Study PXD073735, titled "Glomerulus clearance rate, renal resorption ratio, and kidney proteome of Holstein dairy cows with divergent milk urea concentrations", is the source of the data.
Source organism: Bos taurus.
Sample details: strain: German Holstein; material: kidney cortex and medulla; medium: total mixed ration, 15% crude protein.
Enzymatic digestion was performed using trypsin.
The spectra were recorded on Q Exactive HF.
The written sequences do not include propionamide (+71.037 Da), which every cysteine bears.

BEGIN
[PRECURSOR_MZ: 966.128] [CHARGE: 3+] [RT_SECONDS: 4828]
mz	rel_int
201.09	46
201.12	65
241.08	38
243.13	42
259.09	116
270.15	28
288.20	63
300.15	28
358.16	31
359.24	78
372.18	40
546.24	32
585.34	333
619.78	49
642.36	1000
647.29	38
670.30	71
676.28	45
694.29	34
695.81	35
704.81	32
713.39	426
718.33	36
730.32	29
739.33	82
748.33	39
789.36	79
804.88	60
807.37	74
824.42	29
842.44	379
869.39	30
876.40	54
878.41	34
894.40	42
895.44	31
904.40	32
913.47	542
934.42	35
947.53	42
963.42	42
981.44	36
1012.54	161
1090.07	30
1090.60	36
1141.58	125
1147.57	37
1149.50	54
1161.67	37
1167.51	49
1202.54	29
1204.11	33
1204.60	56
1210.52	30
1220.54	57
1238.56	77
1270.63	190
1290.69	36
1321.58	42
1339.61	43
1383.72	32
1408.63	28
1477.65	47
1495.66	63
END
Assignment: SLGTGM[Oxidation]MLSSWATSSIEEVAEAGPEAIR - possible; SLGTGMM[Oxidation]LSSWATSSIEEVAEAGPEAIR - possible
Same sequence; the site is what is uncertain.
Protein match: (S)-2-hydroxy-acid oxidase (HAO1, E1BC79)
Protein positions: 100-127
Taxon: Bos taurus
Identified fragments, taking the likeliest candidate:
201.09 internal-AE
201.12 b2
241.08 internal-EE-H2O
243.13 internal-IE
259.09 internal-EE
288.20 y2
300.15 internal-EVA
358.16 internal-EEV
359.24 y3
372.18 internal-IEE
585.34 y5
642.36 y6
676.28 b7-H2O
694.29 b7
713.39 y7
789.36 b8-H2O
807.37 b8
824.42 y8-H2O
842.44 y8
876.40 b9-H2O
894.40 b9
913.47 y9
963.42 b10-H2O
981.44 b10
1012.54 y10
1141.58 y11
1149.50 b11-H2O
1167.51 b11
1220.54 b12-H2O
1238.56 b12
1270.63 y12
1321.58 b13-H2O
1339.61 b13
1383.72 y13
1408.63 b14-H2O
1495.66 b15-H2O